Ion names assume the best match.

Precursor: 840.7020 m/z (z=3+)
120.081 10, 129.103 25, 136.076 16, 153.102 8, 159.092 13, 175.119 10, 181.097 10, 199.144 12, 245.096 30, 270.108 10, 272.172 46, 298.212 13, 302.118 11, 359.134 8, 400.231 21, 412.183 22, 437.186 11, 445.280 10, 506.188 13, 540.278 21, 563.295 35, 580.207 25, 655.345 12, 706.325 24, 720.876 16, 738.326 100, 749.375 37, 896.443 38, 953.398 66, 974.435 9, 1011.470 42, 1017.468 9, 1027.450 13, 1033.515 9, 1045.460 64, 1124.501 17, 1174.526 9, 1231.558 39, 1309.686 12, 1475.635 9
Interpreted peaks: 175.12 is y1, 272.17 is y2, 400.23 is y3, 563.30 is y4, 749.38 is y5, 896.44 is y6, 1011.47 is y7, 1174.53 is y8, 1231.56 is y9, 1475.64 is y11, 738.33 is y11^2, 506.19 is b4, 1045.46 is b10, 706.33 is y11-64^2, 359.13 is b3-18, 1027.45 is b10-18, 1124.50 is b11-18, 1017.47 is a10, 245.10 is int(PM[+15.9949]), 270.11 is int(PGD), 302.12 is int(PM[+15.9949]G), 412.18 is int(PGDAA), 580.21 is int(PM[+15.9949]GYD), 120.08 is imm. F, 136.08 is imm. Y, 159.09 is imm. W
Candidates, best first:
#1 GTW[+31.9898]EKPGDAAPM[+15.9949]GYDFWYQPR [0.55]
#2 GTW[+31.9898]EKPGDAAP[+15.9949]MGYDFWYQPR [0.30]
The peaks do not settle the modification site.
From protein: Methanethiol oxidase (Selenbp1, P17563) | Organism: Mus musculus

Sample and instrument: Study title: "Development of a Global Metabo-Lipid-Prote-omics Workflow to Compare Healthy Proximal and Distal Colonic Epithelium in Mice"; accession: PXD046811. Biological source: Mus musculus. Sample details: genotype: wild type; health: healthy. The sample was digested using trypsin. Tandem mass spectra were obtained on Q Exactive HF-X by means of HCD fragmentation.